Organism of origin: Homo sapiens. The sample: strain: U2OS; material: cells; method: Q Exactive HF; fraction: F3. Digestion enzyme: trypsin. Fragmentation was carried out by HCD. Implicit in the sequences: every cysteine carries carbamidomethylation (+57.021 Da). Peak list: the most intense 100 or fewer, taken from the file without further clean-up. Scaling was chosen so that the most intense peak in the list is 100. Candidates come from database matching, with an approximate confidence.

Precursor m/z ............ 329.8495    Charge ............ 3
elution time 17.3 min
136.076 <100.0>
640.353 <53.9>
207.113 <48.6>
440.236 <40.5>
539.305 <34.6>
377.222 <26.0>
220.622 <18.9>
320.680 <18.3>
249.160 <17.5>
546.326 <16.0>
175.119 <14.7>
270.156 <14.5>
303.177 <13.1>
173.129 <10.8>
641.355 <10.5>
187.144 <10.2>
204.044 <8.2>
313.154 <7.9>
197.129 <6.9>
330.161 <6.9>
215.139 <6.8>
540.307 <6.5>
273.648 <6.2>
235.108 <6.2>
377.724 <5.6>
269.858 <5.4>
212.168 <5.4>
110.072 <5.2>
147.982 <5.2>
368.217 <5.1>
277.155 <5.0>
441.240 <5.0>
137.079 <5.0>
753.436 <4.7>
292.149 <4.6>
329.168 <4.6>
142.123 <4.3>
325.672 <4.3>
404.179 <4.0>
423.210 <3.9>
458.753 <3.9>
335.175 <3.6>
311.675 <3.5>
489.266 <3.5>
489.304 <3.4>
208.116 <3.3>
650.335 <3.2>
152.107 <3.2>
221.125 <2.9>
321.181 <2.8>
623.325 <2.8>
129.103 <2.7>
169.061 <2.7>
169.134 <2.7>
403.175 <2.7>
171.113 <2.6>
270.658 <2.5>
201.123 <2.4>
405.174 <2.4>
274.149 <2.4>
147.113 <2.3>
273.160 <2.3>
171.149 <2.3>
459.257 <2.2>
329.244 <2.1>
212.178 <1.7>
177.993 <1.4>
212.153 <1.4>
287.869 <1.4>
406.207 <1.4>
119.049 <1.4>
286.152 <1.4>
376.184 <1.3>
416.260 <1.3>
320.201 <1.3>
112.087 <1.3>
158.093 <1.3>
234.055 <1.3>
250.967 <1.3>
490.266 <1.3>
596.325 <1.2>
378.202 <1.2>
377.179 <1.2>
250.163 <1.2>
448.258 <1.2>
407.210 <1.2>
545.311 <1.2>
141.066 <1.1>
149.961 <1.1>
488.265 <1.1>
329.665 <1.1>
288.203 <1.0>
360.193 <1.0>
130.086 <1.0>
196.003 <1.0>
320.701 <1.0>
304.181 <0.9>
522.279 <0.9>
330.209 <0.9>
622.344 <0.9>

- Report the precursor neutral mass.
  986.527 Da, from (m/z − 1.00728) × 3.

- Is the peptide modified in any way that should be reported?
  The answer is no.

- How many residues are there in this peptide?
  Residues: 8.

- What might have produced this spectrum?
  AYLTVHQR
Certainty: 0.95

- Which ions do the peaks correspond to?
  110.07,imm. H
112.09,imm. R-NH3
136.08,imm. Y
137.08,imm. Y isotope
158.09,y1-NH3
173.13,int(TV-CO)
175.12,y1
187.14,int(LT-CO)
197.13,int(LT-H2O)
201.12,int(TV)
207.11,a2
208.12,a2 isotope
215.14,int(LT)
220.62,y3++
221.13,y3++ isotope
235.11,b2
249.16,int(YL-CO)
250.16,int(YL-CO) isotope
270.16,y4++
270.66,y4++ isotope
277.16,int(YL)
286.15,y2-NH3
303.18,y2
304.18,y2 isotope
311.68,y5-H2O++
320.20,a3
320.68,y5++
321.18,y5++ isotope
360.19,int(YLT-H2O)
368.22,y6-H2O++
377.22,y6++
377.72,y6++ isotope
378.20,int(YLT)
423.21,y3-NH3
440.24,y3
441.24,y3 isotope
458.75,y7++
459.26,y7++ isotope
522.28,y4-NH3
539.31,y4
540.31,y4 isotope
622.34,y5-H2O
623.33,y5-NH3
640.35,y5
641.36,y5 isotope
753.44,y6

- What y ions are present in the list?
  y1, y2, y3, y4, y5, y6 and y7.